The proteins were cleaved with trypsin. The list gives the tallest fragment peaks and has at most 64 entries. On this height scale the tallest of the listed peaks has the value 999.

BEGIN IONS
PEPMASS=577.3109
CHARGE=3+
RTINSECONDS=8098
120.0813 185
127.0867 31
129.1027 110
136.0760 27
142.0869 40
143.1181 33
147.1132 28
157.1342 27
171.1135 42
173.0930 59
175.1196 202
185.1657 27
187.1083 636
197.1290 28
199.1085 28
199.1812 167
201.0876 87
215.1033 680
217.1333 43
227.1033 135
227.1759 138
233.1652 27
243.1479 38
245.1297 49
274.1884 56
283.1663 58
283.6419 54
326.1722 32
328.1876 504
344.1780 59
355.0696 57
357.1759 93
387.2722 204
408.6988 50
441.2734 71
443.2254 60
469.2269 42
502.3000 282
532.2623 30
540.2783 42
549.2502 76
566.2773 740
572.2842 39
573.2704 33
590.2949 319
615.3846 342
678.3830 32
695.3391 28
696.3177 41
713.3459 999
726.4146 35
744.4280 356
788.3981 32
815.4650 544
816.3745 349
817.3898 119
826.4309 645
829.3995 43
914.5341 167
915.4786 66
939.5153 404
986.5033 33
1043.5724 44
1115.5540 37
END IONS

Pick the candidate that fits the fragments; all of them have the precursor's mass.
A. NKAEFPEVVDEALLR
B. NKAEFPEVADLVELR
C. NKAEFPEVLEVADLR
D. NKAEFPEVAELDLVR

(D)
Series b and y, matched ions: 10 for A, 12 for B, 10 for C and 15 for D.

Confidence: very high, 99%
Annotated peaks:
120.0813: imm. F
175.1196: y1
243.1479: b2
274.1884: y2
326.1722: int. PEV
328.1876: int. DLV
344.1780: b6^2
387.2722: y3
408.6988: b7^2
441.2734: int. LDLV
443.2254: b4
502.3000: y4
572.2842: b5-18
573.2704: b5-17
590.2949: b5
615.3846: y5
726.4146: y6-18
744.4280: y6
815.4650: y7
914.5341: y8
986.5033: b9
1043.5724: y9